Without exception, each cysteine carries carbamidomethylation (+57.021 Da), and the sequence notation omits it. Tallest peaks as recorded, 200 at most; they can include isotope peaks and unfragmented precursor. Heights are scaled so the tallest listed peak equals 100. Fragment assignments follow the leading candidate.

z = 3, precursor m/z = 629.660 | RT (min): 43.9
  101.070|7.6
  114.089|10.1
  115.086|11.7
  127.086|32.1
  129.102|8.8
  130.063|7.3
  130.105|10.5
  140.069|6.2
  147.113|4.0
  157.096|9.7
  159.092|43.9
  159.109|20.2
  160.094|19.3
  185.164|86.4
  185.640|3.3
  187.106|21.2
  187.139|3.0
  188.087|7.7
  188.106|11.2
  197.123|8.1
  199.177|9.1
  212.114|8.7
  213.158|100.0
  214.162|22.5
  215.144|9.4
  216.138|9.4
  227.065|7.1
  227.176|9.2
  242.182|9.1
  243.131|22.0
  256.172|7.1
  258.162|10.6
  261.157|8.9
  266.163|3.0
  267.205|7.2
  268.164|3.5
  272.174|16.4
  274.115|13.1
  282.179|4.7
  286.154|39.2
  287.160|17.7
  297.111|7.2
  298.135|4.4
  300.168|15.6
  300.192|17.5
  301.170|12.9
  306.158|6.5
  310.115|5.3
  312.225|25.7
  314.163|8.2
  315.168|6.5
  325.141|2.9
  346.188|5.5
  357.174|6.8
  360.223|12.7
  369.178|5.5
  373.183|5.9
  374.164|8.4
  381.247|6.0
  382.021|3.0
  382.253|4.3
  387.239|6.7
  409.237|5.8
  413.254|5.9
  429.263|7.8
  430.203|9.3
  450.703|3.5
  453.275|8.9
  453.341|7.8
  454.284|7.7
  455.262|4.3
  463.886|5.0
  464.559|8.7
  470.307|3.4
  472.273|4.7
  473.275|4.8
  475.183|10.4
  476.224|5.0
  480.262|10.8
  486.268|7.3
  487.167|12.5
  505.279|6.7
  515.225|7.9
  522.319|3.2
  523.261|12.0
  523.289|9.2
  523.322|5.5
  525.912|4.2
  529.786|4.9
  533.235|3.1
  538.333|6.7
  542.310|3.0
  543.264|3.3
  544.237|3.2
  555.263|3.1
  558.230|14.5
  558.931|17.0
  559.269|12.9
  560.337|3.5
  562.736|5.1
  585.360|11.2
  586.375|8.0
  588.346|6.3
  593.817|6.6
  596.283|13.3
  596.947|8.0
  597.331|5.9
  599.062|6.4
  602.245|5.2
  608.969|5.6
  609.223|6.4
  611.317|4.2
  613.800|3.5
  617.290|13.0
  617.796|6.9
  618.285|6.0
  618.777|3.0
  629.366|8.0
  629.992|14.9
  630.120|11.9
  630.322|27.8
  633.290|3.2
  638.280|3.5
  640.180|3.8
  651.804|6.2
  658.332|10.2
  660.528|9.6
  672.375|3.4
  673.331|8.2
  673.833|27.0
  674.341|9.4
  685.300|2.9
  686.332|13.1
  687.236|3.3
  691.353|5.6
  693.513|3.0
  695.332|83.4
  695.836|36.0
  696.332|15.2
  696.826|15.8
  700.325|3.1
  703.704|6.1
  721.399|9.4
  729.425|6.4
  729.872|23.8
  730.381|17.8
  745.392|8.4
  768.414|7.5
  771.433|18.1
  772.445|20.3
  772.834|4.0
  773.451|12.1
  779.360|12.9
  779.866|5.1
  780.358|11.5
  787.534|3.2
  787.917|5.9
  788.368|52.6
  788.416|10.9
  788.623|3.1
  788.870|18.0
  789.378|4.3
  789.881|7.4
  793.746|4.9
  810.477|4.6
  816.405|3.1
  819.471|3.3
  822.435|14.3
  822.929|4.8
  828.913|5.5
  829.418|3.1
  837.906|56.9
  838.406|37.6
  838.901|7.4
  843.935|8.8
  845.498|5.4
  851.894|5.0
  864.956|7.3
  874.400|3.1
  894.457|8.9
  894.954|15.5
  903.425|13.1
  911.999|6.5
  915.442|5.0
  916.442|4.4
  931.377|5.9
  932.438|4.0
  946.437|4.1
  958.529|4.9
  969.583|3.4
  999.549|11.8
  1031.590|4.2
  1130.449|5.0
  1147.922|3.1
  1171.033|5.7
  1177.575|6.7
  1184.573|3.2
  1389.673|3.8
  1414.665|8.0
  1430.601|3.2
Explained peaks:
y1-H2O	129.102
y1	147.113
imm. W	159.092
a2	185.164
b2	213.158
b2 isotope	214.162
b3	312.225
y4	505.279
y9^2	596.283
y11-H2O^2	686.332
y5	691.353
y11^2	695.332
y11^2 isotope	695.836
y11^2 2nd isotope	696.332
y12-H2O^2	779.360
y12-H2O^2 isotope	779.866
y12^2	788.368
y12^2 isotope	788.870
y12^2 2nd isotope	789.378
y12^2 3rd isotope	789.881
y13^2	837.906
y13^2 isotope	838.406
y13^2 2nd isotope	838.901
y14^2	894.457
y14^2 isotope	894.954
y7	915.442
y7 isotope	916.442
y11	1389.673
Call: VLVWPTEFSHWMNIK (confidence 90%)
Theoretical neutral mass: 1885.9549 Da; Matched intensity: 33%; Bonds covered: 9 of 14; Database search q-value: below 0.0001; Taxon: Homo sapiens; Stretches of unproven order: P5-T6, E7-F8, S9-H10, M12-I14
Probably co-isolated: SVLWWLPVEK (2+), giving b2 187.106, b3 300.192, y4 472.273, b4 486.268, y5 585.360, y6 771.433

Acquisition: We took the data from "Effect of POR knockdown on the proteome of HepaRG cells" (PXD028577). The sample was prepared from Homo sapiens. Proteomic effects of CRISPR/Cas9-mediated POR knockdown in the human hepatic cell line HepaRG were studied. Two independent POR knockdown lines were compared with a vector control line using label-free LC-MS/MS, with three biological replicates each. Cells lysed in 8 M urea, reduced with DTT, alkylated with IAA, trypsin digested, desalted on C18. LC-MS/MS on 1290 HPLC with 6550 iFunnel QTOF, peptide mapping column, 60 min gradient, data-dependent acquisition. Conditions of this sample: strain: HepaRG; material: differentiated HepaRG cells; genotype: vector control. Proteins were subjected to digestion with trypsin. Acquisition instrument: 6550 iFunnel Q-TOF LC/MS.